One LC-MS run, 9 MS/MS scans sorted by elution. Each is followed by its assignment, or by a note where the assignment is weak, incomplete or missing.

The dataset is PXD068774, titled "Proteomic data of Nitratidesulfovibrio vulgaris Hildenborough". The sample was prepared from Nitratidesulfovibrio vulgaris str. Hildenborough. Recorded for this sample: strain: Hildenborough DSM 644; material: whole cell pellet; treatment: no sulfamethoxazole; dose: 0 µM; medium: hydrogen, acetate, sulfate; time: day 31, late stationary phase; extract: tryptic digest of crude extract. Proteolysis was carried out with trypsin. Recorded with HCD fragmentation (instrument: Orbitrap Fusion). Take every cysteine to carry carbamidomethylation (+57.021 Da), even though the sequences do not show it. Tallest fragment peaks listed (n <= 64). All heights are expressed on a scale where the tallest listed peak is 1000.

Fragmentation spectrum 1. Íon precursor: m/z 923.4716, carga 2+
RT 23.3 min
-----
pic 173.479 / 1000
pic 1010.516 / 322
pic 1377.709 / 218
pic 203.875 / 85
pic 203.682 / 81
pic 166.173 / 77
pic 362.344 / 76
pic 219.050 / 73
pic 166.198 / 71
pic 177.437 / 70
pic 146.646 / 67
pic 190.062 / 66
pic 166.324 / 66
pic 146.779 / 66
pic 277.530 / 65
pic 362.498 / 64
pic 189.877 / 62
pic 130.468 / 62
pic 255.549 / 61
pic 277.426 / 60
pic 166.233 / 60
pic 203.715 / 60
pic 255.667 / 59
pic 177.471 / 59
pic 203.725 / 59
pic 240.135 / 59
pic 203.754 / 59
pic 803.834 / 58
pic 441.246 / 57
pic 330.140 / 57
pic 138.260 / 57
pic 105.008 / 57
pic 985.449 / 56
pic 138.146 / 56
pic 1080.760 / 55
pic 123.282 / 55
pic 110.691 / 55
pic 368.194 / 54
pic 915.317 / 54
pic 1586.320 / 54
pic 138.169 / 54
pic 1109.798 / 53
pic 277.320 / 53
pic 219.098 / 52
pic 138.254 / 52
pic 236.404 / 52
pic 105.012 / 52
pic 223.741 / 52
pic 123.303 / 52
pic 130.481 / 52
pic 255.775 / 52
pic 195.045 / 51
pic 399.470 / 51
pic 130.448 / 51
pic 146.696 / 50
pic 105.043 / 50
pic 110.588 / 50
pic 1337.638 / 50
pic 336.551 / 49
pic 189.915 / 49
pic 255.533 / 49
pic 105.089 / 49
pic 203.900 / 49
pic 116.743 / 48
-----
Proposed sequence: SAAPAAPAAQPEAPATEAPK (low, 60%)
Matched peaks: 1010.516 -> y10+, 1377.709 -> y14+

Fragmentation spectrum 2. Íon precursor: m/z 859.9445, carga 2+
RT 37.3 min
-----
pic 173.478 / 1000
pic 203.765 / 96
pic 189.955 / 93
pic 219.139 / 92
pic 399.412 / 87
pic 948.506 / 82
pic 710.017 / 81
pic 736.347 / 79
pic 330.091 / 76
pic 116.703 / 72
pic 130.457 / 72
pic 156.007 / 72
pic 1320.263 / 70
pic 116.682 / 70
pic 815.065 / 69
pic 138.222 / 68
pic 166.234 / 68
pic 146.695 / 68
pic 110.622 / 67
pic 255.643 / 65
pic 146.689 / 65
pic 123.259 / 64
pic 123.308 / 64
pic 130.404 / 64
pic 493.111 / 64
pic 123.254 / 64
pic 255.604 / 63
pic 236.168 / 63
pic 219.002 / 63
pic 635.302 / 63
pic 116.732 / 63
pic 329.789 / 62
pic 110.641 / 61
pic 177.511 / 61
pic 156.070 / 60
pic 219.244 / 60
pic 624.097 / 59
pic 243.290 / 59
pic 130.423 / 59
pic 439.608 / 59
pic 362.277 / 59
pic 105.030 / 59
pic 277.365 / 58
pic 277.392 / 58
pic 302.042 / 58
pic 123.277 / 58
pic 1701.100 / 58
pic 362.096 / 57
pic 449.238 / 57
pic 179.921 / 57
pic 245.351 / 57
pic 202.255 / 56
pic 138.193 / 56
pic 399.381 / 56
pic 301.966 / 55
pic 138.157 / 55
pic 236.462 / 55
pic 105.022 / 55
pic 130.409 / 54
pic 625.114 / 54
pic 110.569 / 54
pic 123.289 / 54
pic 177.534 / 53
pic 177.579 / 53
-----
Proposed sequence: VAPTDSTVLVTGESGTGK (low, 60%)
Matched peaks: 449.238 -> y5+, 635.302 -> y7+, 736.347 -> y8+, 948.506 -> y10+

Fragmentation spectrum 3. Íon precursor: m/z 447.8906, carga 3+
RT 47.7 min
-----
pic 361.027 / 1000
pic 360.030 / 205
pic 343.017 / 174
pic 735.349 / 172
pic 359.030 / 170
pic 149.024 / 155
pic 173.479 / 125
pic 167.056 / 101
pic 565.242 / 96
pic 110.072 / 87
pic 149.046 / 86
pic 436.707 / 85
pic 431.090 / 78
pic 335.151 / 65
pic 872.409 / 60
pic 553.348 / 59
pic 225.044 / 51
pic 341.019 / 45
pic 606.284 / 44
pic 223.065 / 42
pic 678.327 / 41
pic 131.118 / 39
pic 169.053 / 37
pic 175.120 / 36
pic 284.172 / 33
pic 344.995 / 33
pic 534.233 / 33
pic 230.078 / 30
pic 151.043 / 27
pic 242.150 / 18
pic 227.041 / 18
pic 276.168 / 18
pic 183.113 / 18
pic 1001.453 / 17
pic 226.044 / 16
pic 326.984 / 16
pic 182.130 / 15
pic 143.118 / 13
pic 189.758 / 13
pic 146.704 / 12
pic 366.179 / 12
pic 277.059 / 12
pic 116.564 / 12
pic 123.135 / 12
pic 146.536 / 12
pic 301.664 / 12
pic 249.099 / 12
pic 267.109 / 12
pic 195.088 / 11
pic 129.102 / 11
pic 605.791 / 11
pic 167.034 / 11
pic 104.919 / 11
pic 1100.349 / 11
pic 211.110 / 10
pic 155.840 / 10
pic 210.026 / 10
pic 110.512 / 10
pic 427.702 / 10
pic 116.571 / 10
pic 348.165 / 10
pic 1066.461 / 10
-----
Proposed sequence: LQVEHGITECR (high, 99%)
Protein: Pyruvate carboxylase (DVU_1834, Q72B06) | Position in protein: 297-307
Matched peaks: 110.072 -> imm H, 175.120 -> y1+, 242.150 -> b2+, 335.151 -> y2+, 348.165 -> int(VEH-H2O), 366.179 -> int(VEH), 427.702 -> y7-H2O++, 436.707 -> y7++, 565.242 -> y4+, 605.791 -> y10-H2O++, 606.284 -> y10-NH3++, 678.327 -> y5+, 735.349 -> y6+, 872.409 -> y7+, 1001.453 -> y8+

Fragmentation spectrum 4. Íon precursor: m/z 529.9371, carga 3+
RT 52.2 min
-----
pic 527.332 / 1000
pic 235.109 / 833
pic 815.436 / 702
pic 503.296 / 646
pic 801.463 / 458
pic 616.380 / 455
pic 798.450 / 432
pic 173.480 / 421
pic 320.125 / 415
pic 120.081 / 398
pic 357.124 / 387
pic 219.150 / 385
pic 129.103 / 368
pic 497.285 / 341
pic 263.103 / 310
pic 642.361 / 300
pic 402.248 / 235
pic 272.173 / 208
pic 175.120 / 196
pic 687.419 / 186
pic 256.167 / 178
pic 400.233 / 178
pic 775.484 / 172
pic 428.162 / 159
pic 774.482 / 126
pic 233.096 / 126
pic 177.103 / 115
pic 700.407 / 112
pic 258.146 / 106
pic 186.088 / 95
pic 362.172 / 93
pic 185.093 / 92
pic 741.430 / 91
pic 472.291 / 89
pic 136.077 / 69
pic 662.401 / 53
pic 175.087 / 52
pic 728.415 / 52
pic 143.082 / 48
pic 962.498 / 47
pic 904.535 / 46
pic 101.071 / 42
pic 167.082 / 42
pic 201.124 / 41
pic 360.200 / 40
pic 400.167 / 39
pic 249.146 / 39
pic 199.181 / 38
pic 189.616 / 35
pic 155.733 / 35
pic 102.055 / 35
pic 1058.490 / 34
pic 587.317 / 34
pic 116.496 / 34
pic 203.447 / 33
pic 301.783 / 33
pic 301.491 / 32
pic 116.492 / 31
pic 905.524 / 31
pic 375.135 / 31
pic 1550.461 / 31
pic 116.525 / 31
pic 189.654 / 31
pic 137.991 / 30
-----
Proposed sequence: AALIYGQMNEPPGAR (fairly high, 90%)
Protein: ATP synthase subunit beta (atpD, Q72E04) | Position in protein: 209-223
Matched peaks: 101.071 -> imm Q, 102.055 -> imm E, 136.077 -> imm Y, 143.082 -> b2+, 175.120 -> y1+, 249.146 -> y5++, 256.167 -> b3+, 362.172 -> y7-NH3++, 400.233 -> y4+, 497.285 -> y5+
Another precursor seems to contribute: DFGVDPALAR (2+), giving 263.103 -> b2+, 320.125 -> b3+, 527.332 -> y5+, 642.361 -> y6+, 741.430 -> y7+, 798.450 -> y8+

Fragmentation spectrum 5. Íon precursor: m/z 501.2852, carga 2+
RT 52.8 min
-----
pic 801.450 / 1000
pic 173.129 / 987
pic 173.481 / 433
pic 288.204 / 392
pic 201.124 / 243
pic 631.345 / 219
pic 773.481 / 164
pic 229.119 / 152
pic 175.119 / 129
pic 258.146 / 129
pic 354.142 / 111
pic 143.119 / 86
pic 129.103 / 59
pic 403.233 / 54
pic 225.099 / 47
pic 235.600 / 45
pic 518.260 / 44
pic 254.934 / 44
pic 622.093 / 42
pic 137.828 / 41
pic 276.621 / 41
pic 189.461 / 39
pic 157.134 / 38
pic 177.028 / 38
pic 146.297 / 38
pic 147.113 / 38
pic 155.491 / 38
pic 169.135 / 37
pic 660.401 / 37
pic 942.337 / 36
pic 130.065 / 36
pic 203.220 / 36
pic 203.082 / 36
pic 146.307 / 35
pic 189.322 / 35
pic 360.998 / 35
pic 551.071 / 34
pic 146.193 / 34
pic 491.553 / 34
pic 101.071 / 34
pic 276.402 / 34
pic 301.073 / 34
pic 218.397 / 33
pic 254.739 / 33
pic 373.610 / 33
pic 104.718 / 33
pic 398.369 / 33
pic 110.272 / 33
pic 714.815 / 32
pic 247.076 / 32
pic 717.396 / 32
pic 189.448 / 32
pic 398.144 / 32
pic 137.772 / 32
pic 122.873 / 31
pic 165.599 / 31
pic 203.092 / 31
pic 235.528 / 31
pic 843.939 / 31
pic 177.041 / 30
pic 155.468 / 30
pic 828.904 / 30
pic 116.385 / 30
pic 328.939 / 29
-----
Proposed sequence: TVGLIDDIR (high, 99%)
Protein: ParA family protein (DVUA0002, Q72WT7) | Position in protein: 168-176
Matched peaks: 173.129 -> a2+, 175.119 -> y1+, 201.124 -> b2+, 229.119 -> int(ID), 258.146 -> b3+, 288.204 -> y2+, 403.233 -> y3+, 518.260 -> y4+, 631.345 -> y5+, 801.450 -> y7+

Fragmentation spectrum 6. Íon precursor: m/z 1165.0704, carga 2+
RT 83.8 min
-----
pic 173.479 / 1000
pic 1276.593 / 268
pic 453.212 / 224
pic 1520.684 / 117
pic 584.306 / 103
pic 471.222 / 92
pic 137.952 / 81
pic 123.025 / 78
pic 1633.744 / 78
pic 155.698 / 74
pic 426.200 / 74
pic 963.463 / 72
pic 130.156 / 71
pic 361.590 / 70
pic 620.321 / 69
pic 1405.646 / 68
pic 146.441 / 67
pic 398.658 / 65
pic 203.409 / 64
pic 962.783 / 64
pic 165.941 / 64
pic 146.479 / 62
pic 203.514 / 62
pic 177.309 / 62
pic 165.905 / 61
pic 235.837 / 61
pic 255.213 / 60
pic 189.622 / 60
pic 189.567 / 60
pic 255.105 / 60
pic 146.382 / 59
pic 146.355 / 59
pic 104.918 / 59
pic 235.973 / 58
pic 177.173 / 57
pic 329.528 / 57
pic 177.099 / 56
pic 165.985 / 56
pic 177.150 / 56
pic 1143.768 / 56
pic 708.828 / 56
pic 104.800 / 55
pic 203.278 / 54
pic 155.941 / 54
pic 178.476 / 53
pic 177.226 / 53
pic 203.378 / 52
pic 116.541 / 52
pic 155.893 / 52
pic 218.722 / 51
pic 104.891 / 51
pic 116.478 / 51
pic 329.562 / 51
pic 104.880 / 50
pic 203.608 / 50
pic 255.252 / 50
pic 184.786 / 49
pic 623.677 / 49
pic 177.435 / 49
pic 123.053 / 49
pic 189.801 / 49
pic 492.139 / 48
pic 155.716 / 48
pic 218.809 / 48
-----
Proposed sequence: EGANVILLDEPTNDLDVNTMR (low, 60%)
Matched peaks: 453.212 -> b5-H2O+, 471.222 -> b5+, 584.306 -> b6+, 620.321 -> y5+, 963.463 -> y8+

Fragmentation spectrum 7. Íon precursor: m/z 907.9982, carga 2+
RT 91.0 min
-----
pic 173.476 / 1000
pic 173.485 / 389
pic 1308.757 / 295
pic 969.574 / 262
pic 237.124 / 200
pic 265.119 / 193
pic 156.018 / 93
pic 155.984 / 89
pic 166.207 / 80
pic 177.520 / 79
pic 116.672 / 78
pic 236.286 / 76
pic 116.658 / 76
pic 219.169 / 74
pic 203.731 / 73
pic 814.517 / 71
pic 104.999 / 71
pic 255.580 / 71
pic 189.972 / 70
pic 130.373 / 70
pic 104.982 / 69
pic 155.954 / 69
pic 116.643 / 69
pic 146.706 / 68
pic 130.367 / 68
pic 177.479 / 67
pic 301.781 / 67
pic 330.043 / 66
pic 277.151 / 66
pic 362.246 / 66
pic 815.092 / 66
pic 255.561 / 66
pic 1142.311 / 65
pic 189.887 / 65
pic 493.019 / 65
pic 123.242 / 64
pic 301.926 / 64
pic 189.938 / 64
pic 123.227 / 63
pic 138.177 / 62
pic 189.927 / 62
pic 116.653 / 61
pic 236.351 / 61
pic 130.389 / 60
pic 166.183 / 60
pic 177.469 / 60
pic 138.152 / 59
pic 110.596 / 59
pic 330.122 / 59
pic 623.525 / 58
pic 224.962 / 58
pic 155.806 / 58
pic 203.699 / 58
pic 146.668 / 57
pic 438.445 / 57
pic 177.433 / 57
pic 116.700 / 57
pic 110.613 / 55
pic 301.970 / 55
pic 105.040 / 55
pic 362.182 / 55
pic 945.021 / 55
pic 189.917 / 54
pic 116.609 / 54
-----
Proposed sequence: TYIEPIEPETVAAIIR (low, 60%)
Matched peaks: 237.124 -> a2+, 265.119 -> b2+, 969.574 -> y9+, 1308.757 -> y12+

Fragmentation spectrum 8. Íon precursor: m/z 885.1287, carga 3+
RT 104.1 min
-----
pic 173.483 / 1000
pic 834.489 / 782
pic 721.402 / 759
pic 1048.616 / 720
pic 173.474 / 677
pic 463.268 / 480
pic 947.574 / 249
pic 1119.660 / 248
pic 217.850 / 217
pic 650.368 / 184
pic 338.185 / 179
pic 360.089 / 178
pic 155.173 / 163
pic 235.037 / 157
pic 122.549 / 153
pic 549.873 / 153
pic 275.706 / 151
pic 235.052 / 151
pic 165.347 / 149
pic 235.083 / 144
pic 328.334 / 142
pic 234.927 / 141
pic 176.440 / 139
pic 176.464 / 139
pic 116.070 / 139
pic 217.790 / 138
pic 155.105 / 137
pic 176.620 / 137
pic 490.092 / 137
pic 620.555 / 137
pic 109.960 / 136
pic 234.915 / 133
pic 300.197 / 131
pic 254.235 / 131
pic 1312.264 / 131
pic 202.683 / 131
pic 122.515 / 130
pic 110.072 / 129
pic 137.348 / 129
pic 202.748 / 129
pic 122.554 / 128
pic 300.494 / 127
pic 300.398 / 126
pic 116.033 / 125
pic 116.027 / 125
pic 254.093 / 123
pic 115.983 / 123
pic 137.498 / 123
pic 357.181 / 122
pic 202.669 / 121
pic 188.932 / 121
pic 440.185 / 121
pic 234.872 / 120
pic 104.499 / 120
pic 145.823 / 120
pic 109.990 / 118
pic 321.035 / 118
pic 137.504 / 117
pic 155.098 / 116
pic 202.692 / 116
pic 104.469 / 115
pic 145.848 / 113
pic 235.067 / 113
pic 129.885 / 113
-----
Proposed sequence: EVASKTSDIAGDGTTTATILAQAIYR (fairly high, 90%)
Protein: Chaperonin GroEL (groEL, Q72AL6) | Position in protein: 76-101
Matched peaks: 338.185 -> y2+, 357.181 -> int(DIAG), 650.368 -> y5+, 721.402 -> y6+, 834.489 -> y7+, 947.574 -> y8+, 1048.616 -> y9+, 1119.660 -> y10+

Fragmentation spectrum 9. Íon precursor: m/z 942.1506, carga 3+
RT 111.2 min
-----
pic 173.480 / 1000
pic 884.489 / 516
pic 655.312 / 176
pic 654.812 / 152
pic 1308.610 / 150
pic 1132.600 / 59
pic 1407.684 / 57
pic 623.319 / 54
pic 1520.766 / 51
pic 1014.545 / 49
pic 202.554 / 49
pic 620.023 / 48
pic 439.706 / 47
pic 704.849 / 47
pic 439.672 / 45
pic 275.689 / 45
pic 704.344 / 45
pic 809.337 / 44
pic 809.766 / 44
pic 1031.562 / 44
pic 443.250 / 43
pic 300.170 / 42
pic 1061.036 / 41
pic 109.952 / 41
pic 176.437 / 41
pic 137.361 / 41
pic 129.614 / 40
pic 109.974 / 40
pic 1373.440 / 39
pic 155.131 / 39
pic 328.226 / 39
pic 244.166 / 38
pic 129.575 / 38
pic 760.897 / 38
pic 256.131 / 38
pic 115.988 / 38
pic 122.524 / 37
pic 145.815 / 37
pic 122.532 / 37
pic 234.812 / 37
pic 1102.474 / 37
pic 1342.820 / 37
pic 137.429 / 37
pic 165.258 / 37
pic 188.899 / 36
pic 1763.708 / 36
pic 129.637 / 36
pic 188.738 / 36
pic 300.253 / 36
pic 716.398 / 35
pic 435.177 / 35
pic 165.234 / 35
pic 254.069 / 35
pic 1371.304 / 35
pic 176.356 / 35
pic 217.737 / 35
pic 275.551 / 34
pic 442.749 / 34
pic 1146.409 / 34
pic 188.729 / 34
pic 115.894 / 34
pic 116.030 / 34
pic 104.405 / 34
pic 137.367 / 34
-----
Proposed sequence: VTADLAEGHDALDVLTATFPAGTVSGAPK (fairly high, 90%)
Protein: Anthranilate synthase, component I (DVU_0465, Q72EV3) | Position in protein: 412-440
Matched peaks: 244.166 -> y2+, 442.749 -> y10++, 654.812 -> b13++, 655.312 -> b13++ isotope, 704.344 -> b14++, 704.849 -> b14++ isotope, 716.398 -> y8+, 760.897 -> b15++, 884.489 -> y10+, 1031.562 -> y11+, 1132.600 -> y12+, 1308.610 -> b13+, 1407.684 -> b14+, 1520.766 -> b15+